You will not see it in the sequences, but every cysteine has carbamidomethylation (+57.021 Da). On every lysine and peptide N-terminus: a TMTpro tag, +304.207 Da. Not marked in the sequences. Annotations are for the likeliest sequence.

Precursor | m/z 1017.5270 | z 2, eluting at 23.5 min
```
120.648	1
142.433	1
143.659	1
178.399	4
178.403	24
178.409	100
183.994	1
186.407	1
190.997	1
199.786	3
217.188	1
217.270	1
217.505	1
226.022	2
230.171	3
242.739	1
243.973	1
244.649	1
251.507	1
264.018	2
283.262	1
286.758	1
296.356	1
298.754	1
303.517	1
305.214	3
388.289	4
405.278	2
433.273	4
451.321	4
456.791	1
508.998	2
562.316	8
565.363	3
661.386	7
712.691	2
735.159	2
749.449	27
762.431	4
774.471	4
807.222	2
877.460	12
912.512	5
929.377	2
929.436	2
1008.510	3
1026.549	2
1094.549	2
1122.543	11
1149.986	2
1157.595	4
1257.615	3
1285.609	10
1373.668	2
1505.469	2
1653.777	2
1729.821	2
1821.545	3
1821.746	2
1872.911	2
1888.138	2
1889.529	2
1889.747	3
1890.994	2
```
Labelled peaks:
y(1) +K	451.321
y(2) +N	565.363
y(4) +PS	749.449
y(5) +Y	912.512
y(6) +N	1026.549
y(7) +M	1157.595
y(9) +TD	1373.668
b(1) +Q	433.273
b(2) +E	562.316
b(3) +V	661.386
b(4) +T	762.431
b(5) +D	877.460
b(7) +MN	1122.543
b(8) +Y	1285.609
a(1)	405.278
a(7)	1094.549
a(8)	1257.615
intact tag	305.214
Leading candidate: QEVTDMNYPSNK (very strong, 99%)
Mods: only the fixed ones
Formula: C75[13C]14H142N18[15N]4O29S
Mass error: +0.5 ppm
Intensity explained: 35%
Source protein: NAD-dependent protein deacetylase sirtuin-1 (SIRT1, Q96EB6)
Location: 735-746
Order not shown by the fragments: P9-S10

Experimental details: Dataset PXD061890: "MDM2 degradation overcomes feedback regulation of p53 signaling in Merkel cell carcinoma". Sample species: Homo sapiens. Enzyme: trypsin. For these measurements the instrument was Orbitrap Fusion Lumos and fragmentation was done by HCD.